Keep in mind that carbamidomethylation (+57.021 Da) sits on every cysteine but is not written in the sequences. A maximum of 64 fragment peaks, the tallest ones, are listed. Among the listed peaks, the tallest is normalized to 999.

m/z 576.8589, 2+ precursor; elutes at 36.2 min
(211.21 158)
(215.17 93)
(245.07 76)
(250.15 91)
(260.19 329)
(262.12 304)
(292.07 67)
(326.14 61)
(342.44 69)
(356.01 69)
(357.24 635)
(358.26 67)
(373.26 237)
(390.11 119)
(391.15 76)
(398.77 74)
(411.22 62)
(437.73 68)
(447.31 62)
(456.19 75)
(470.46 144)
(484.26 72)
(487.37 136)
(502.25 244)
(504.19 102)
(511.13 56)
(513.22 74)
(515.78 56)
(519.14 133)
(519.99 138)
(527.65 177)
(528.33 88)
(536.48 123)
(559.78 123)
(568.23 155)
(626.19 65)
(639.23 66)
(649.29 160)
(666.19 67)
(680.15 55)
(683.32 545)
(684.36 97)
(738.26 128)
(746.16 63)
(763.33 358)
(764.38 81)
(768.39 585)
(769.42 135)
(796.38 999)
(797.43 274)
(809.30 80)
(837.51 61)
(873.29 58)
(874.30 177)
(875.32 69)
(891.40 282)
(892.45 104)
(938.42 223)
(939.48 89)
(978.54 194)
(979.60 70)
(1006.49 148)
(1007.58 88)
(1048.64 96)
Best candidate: RVAEGLGLPIK (prob. 99%)
Mods: none; Formula: C52H93N15O14; Calculated mass: 1151.7026 Da; Matched intensity: 37%; Bonds covered: 7 of 10; Source protein: Vegetative catalase (katA, P26901); Location: 470-480; Observed mass: 1151.703 Da; Order not fixed by the main ion series: R1-E4
Peak assignments:
260.19  y2
357.24  y3
470.46  y4
456.19  b4
513.22  b5
626.19  b6
683.32  b7
796.38  b8
1006.49  b10
978.54  y10-18 or a10
358.26  y3 isotope
684.36  b7 isotope
797.43  b8 isotope
1007.58  b10 isotope

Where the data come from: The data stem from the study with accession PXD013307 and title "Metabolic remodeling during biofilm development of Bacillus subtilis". Sample source (organism): Bacillus subtilis subsp. subtilis NCIB 3610 = ATCC 6051 = DSM 10. Recorded for this sample: strain: NCIB 3610; material: pellicle biofilm cells; time: 32 h. For digestion, trypsin was used. Method used for fragmentation: HCD. Fragment m/z values are accurate only to about 0.5.